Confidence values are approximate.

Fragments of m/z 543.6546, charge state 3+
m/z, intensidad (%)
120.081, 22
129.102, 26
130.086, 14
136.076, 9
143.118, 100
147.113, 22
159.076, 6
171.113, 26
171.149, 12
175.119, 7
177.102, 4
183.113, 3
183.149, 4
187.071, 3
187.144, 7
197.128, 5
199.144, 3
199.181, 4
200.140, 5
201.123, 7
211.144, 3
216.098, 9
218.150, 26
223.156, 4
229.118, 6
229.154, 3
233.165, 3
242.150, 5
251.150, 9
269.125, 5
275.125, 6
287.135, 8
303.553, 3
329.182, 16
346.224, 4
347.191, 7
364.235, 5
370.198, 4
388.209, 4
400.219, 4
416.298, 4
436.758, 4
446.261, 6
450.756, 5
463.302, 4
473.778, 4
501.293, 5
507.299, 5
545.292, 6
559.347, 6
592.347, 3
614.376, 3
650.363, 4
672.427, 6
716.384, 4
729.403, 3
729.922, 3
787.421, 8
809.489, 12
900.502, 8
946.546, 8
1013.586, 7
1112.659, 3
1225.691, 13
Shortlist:
1. GIASQLLHHLIVEAK (confident)
PTMs: none; Theoretical neutral mass: 1627.9410 Da; Precursor error: +0.6 ppm; Cleavages seen: 11 of 14; Measured neutral mass: 1627.942 Da; Order not shown by the fragments: G1-I2, Q5-L7
Peak annotations: 147.113 -> y1, 218.150 -> y2, 347.191 -> y3, 446.261 -> y4, 559.347 -> y5, 672.427 -> y6, 809.489 -> y7, 946.546 -> y8, 473.778 -> y8++, 729.922 -> y13++, 171.113 -> b2, 242.150 -> b3, 329.182 -> b4, 592.347 -> b11++, 129.102 -> y1-H2O, 130.086 -> y1-NH3, 200.140 -> y2-H2O, 201.123 -> y2-NH3, 143.118 -> a2, 159.076 -> AS internal, 216.098 -> SQ internal, 223.156 -> LH-CO internal, 229.118 -> VE internal, 251.150 -> LH internal, 269.125 -> ASQ-H2O internal, 275.125 -> HH internal, 287.135 -> ASQ internal, 364.235 -> LLH internal, 388.209 -> LHH internal, 400.219 -> IASQ internal, 463.302 -> HLIV internal, 501.293 -> LLHH internal

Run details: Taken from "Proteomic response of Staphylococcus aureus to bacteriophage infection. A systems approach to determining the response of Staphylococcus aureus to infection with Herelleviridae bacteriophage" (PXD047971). The biological source of the sample is Staphylococcus aureus. Sample conditions: strain: SA191REV (sequence type 239); material: cells; medium: LB. The sample was digested using trypsin. Instrument of acquisition: Q Exactive HF.